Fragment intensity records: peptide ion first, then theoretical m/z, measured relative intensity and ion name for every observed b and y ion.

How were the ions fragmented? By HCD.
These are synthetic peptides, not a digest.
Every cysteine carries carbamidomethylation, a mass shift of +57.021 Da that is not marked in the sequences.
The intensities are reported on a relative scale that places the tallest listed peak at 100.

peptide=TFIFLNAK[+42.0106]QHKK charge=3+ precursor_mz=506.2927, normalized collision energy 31
147.113 (14)(y1) 249.123 (35)(b2) 275.208 (7)(y2)
362.207 (3)(b3) 391.238 (2)(y6²⁺) 412.267 (7)(y3)
448.259 (20)(y7²⁺) 504.801 (34)(y8²⁺) 540.325 (5)(y4)
578.335 (81)(y9²⁺) 634.877 (100)(y10²⁺) 708.411 (12)(y11²⁺)
710.431 (9)(y5) 781.468 (14)(y6) 895.511 (27)(y7)
1008.595 (21)(y8) 1155.663 (7)(y9)

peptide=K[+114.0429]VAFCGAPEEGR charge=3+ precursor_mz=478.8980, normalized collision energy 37
175.119 (13)(y1) 232.140 (15)(y2) 294.143 (25)(y5²⁺)
342.214 (4)(b2) 361.183 (22)(y3) 413.251 (12)(b3)
490.226 (27)(y4) 560.319 (6)(b4) 587.278 (100)(y5)
658.315 (3)(y6) 715.337 (8)(y7) 777.371 (11)(b6)
848.408 (1)(b7)

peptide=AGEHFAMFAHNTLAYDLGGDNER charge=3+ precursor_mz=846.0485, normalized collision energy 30
129.066 (2)(b2) 175.119 (15)(y1) 395.167 (30)(b4)
418.204 (33)(y3) 533.231 (4)(y4) 542.236 (26)(b5)
550.243 (34)(b10²⁺) 590.253 (6)(y5) 607.264 (65)(b11²⁺)
613.273 (17)(b6) 647.274 (66)(y6) 657.788 (91)(b12²⁺)
714.330 (29)(b13²⁺) 744.313 (17)(b7) 749.848 (40)(b14²⁺)
760.358 (85)(y7) 787.863 (7)(y14²⁺) 875.385 (52)(y8)
888.894 (22)(b16²⁺) 891.382 (18)(b8) 962.419 (53)(b9)
997.955 (16)(y18²⁺) 1038.449 (78)(y9) 1071.489 (23)(y19²⁺)
1109.486 (100)(y10) 1222.570 (33)(y11) 1323.618 (26)(y12)
1437.661 (22)(y13)

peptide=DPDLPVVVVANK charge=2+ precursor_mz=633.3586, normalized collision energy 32
147.113 (3)(y1) 213.087 (21)(b2) 261.156 (5)(y2)
328.114 (100)(b3) 332.193 (8)(y3) 413.263 (7)(y8²⁺)
431.261 (11)(y4) 441.198 (14)(b4) 530.330 (8)(y5)
538.251 (1)(b5) 575.845 (1)(y11²⁺) 629.398 (8)(y6)
728.466 (5)(y7) 736.388 (1)(b7) 825.519 (64)(y8)
938.603 (4)(y9) 1053.630 (4)(y10)

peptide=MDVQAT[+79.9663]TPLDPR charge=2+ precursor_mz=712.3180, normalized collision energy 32
175.119 (4)(y1) 247.075 (21)(b2) 272.172 (100)(y2)
346.143 (9)(b3) 474.202 (4)(b4) 545.239 (4)(b5)
597.336 (17)(y5) 698.383 (6)(y6) 950.434 (3)(y8)

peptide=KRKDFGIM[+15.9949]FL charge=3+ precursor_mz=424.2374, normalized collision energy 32
132.102 (29)(y1) 279.170 (13)(y2) 285.203 (2)(b2)
366.711 (7)(b6²⁺) 413.298 (1)(b3) 423.253 (100)(b7²⁺)
496.771 (45)(b8²⁺) 528.325 (5)(b4) 570.305 (8)(b9²⁺)
675.394 (6)(b5) 732.415 (11)(b6) 845.499 (10)(b7)
992.535 (4)(b8)

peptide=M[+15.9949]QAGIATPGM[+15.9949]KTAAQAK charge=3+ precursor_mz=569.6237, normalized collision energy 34
147.113 (22)(y1) 218.150 (18)(y2) 276.101 (51)(b2)
346.208 (5)(y3) 347.138 (36)(b3) 359.216 (3)(y7²⁺)
404.160 (8)(b4) 417.246 (8)(y4) 432.734 (5)(y8²⁺)
461.245 (8)(y9²⁺) 488.283 (11)(y5) 509.771 (100)(y10²⁺)
517.244 (6)(b5) 560.295 (29)(y11²⁺) 588.281 (5)(b6)
589.330 (28)(y6) 595.814 (24)(y12²⁺) 652.356 (7)(y13²⁺)
680.866 (36)(y14²⁺) 689.329 (2)(b7) 716.385 (31)(y15²⁺)
717.425 (16)(y7) 780.414 (3)(y16²⁺) 864.461 (3)(y8)
921.482 (10)(y9) 1018.535 (55)(y10) 1119.583 (8)(y11)
1190.620 (4)(y12)

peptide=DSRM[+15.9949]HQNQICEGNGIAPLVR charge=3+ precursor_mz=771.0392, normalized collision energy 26
484.324 (50)(y4) 507.215 (100)(b8²⁺) 555.361 (67)(y5)
563.757 (67)(b9²⁺) 643.262 (33)(b5) 643.772 (50)(b10²⁺)
708.293 (67)(b11²⁺) 725.467 (50)(y7) 736.804 (33)(b12²⁺)
793.825 (33)(b13²⁺) 822.336 (17)(b14²⁺) 839.510 (33)(y8)
878.878 (17)(b15²⁺) 896.531 (83)(y9) 1025.574 (33)(y10)
1185.604 (67)(y11) 1298.688 (17)(y12)

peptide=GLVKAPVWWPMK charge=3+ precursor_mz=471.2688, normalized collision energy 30
147.113 (16)(y1) 171.113 (9)(b2) 270.181 (4)(b3)
278.153 (16)(y2) 283.687 (11)(b6²⁺) 374.186 (3)(y5²⁺)
375.206 (100)(y3) 398.276 (6)(b4) 426.261 (1)(b8²⁺)
469.313 (59)(b5) 472.247 (4)(y7²⁺) 561.285 (40)(y4)
566.366 (20)(b6) 571.813 (3)(y9²⁺) 621.347 (3)(y10²⁺)
665.434 (32)(b7) 747.365 (31)(y5) 851.514 (17)(b8)
943.486 (11)(y7) 1014.523 (12)(y8)

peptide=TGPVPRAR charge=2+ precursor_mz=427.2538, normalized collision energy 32
159.076 (22)(b2) 175.119 (61)(y1) 246.156 (9)(y2)
250.159 (26)(y4²⁺) 256.129 (33)(b3) 348.219 (80)(y6²⁺)
355.198 (7)(b4) 376.730 (100)(y7²⁺) 499.310 (65)(y4)
598.378 (9)(y5) 608.352 (9)(b6) 679.389 (17)(b7)
695.431 (15)(y6) 752.453 (7)(y7)